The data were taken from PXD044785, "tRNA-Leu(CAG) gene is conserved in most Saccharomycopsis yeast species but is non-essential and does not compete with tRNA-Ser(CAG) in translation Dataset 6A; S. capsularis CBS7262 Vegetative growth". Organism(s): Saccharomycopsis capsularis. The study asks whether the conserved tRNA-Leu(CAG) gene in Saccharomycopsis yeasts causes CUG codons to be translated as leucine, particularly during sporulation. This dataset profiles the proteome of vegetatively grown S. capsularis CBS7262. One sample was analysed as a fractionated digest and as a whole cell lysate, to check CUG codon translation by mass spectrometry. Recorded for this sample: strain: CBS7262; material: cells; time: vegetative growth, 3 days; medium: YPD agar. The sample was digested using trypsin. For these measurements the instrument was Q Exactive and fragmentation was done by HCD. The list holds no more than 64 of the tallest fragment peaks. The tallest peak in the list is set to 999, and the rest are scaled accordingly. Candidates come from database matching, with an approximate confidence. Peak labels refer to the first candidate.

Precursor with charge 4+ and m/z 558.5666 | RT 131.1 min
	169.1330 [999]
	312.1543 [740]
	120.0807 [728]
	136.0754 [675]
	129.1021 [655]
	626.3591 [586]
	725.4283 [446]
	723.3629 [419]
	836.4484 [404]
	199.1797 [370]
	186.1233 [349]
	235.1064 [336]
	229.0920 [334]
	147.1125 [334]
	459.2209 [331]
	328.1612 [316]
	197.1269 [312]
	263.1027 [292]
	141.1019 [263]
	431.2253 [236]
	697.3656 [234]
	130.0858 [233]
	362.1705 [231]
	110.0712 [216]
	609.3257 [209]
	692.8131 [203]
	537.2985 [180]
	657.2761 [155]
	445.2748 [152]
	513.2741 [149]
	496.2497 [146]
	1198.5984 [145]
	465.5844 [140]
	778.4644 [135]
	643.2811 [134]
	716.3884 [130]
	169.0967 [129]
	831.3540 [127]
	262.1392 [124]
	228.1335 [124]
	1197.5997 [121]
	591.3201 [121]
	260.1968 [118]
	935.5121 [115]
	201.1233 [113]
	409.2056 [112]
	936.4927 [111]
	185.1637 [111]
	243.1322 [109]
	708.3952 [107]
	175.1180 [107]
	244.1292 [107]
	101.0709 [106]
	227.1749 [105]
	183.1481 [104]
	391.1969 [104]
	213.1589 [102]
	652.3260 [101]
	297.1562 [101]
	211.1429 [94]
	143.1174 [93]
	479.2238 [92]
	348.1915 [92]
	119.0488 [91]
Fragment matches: 147.1125 [y1+], 262.1392 [y2+], 409.2056 [y3+], 537.2985 [y4+], 652.3260 [y5+], 723.3629 [y6+], 836.4484 [y7+], 935.5121 [y8+], 1197.5997 [y10+], 697.3656 [y12++], 229.0920 [b2+], 328.1612 [b3+], 513.2741 [b4+], 626.3591 [b5+], 725.4283 [b6+], 129.1021 [y1-H2O+], 130.0858 [y1-NH3+], 244.1292 [y2-H2O+], 391.1969 [y3-H2O+], 496.2497 [b4-NH3+], 609.3257 [b5-NH3+], 708.3952 [b6-NH3+], 312.1543 [PVD internal], 362.1705 [VDF internal], 459.2209 [PVDF internal], 120.0807 [imm F], 1198.5984 [y10+ M+1]
Best candidate: NNVK[Carbamidomethyl]IVLPVDFVIADKFDK
Conf.: 90%
Mods: carbamidomethylation on K4
Precursor mass error: +0.5 ppm
Share of listed intensity explained: 52%
Backbone bonds with an ion: 15 of 18
Protein: Phosphoglycerate kinase (DASC09_031200, A0AAV5QN90)
Measured neutral mass: 2230.237 Da
Order taken from the database: P8-V9, D10-F11